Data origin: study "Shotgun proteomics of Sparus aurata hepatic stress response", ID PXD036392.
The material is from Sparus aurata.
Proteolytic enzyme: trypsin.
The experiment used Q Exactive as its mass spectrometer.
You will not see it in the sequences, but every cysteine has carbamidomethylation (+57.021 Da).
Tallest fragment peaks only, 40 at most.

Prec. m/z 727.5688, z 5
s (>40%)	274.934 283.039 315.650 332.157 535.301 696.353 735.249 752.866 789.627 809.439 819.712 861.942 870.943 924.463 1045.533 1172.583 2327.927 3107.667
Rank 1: LGQHVPTLHPTSEELTIAGMTFTTFDLGGHAQAR (weak)
Measured neutral mass: 3632.808 Da
Assigned peaks: 535.30 -> b5 | 696.35 -> y7 | 752.87 -> y14-NH3^2 | 809.44 -> y8 | 861.94 -> b16-H2O^2 | 870.94 -> b16^2 | 924.46 -> y9 | 1045.53 -> y20-H2O^2 | 1172.58 -> y11